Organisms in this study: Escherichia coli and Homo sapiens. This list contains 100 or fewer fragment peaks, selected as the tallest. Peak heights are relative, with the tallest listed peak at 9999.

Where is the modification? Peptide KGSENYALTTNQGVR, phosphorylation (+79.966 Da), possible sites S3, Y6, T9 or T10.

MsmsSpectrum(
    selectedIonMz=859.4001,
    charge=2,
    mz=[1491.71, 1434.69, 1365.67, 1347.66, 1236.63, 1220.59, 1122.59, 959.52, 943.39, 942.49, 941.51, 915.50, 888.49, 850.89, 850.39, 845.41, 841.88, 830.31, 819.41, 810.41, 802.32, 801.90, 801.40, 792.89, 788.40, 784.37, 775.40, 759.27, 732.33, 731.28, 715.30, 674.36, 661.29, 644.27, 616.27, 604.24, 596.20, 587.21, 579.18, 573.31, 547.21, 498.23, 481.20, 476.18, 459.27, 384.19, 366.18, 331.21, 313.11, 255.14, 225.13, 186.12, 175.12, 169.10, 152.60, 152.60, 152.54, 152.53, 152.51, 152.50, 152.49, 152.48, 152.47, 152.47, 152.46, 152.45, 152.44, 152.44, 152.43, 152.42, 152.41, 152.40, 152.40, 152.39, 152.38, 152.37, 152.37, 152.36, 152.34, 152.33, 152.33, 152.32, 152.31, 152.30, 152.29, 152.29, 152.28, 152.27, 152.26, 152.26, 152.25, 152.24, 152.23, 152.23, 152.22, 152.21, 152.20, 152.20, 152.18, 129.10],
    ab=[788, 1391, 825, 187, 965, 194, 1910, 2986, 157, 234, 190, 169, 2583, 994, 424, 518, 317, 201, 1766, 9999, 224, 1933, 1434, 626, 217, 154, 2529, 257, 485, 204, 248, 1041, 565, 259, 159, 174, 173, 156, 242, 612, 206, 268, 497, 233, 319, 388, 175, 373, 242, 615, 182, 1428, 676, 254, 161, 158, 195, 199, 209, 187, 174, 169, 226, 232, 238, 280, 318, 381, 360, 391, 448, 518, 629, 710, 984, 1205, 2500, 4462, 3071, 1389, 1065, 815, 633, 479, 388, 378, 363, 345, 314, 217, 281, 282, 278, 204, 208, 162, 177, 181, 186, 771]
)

Ion(s) y10 at 1122.59, y11 at 1236.63 and y12 at 1365.67: match for S3, no match for Y6. The site that agrees with y7 at 775.40, y8 at 888.49 and y9 at 959.52 is S3 and not T9. With the modification on S3 there is a fit to y7 at 775.40, y8 at 888.49 and y9 at 959.52; with it on T10 there is not. The modification is placed on S3, which gives KGS(ph)ENYALTTNQGVR.

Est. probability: 99%
Marked peaks: {"175.12": "y1", "331.21": "y3", "459.27": "y4", "573.31": "y5", "674.36": "y6", "775.40": "y7", "888.49": "y8", "959.52": "y9", "1122.59": "y10", "1236.63": "y11", "1365.67": "y12", "186.12": "b2", "596.20": "b5", "759.27": "b6", "830.31": "b7", "943.39": "b8", "941.51": "y9-H2O", "942.49": "y9-NH3", "1347.66": "y12-H2O", "1434.69": "y13-H3PO4", "1491.71": "y14-H3PO4", "169.10": "b2-NH3", "255.14": "b3-H3PO4", "384.19": "b4-H3PO4", "498.23": "b5-H3PO4", "579.18": "b5-NH3", "661.29": "b6-H3PO4", "732.33": "b7-H3PO4", "845.41": "b8-H3PO4", "731.28": "a6", "802.32": "a7", "810.41": "prec-H3PO4 2+", "850.39": "prec-H2O 2+", "850.89": "prec-NH3 2+"}